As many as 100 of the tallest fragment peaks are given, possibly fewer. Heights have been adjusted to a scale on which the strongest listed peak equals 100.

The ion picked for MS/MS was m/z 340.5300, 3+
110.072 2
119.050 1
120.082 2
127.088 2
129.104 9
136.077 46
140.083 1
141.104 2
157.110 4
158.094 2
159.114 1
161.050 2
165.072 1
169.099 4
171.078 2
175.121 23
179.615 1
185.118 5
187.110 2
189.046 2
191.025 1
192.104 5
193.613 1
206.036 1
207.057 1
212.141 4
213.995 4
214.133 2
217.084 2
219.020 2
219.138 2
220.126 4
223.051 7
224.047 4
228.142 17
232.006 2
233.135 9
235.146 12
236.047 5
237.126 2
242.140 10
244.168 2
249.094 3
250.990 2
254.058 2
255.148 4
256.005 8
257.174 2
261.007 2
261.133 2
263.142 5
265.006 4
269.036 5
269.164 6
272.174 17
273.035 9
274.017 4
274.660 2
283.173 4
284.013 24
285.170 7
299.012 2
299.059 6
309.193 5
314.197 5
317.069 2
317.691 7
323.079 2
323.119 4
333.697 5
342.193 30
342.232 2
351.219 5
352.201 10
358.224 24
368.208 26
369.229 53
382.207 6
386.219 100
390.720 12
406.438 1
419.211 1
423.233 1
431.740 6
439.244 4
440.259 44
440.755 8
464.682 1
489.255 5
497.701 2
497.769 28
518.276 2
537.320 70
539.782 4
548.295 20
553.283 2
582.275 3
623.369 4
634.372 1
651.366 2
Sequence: RGATPPAPPR (prob. 0.99)
Modified residues: none | Elemental formula: C44H74N16O12 | Share of listed intensity explained: 48% | Backbone bonds with an ion: 7 of 9 | Organism: Homo sapiens | Neutral mass: 1018.568 Da | Order not fixed by the main ion series: R1-G2, P6-A7
Assignments:
| m/z | ion |
|---|---|
| 141.10 | PA-CO internal |
| 157.11 | y1-H2O |
| 158.09 | y1-NH3 |
| 169.10 | PA internal |
| 175.12 | y1 |
| 185.12 | y3++ |
| 193.61 | b4++ |
| 214.13 | b2 |
| 233.14 | b5-H2O++ |
| 242.14 | b5++ |
| 255.15 | y2-NH3 |
| 257.17 | a3 |
| 269.16 | y5++ |
| 272.17 | y2 |
| 285.17 | b3 |
| 317.69 | y6++ |
| 351.22 | y3-H2O |
| 352.20 | y3-NH3 |
| 358.22 | a4 |
| 368.21 | b4-H2O |
| 369.23 | y3 |
| 386.22 | b4 |
| 537.32 | y5 |
| 623.37 | a7 |
| 634.37 | y6 |
| 651.37 | b7 |

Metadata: The sample under study is from Homo sapiens. Protein digestion was performed with trypsin. Fragmentation = HCD.